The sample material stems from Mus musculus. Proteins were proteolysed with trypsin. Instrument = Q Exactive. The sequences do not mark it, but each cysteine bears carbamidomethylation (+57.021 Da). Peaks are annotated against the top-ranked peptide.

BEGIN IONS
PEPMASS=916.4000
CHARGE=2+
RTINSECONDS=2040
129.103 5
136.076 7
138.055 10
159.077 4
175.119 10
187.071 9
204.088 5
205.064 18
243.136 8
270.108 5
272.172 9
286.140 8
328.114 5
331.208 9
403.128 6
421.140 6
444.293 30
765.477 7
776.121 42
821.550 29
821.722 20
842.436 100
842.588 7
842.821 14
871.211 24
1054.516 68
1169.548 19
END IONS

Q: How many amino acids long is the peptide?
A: Number of residues: 17.

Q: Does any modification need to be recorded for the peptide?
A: Yes, the peptide bears oxidation on M2.

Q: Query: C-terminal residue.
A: R = arginine.

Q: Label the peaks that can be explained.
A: 175.119 [y1 +R]; 331.208 [y3 +GV]; 444.293 [y4 +L]; 842.436 [y8]; 1054.516 [y10 +PD]; 1169.548 [y11 +D]; 205.064 [b2 +GM[Oxidation]]; 421.140 [b4 +ES]; 270.108 [b3-CH4SO]; 403.128 [b4-H2O]; 159.077 [int EG-CO]; 187.071 [int EG]; 243.136 [int EL]; 286.140 [int GDL]; 328.114 [int DPD]

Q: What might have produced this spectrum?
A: GM[Oxidation]ESELDPDPEGDLGVR
Confidence: strong, 90%

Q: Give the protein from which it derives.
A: Single Ig IL-1-related receptor (Sigirr, Q9JLZ8), residues 342 to 358.

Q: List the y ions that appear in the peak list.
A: y1, y3, y4, y8, y10 and y11.

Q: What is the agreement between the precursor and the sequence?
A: Calculated m/z: 916.4044; error: -4.8 ppm.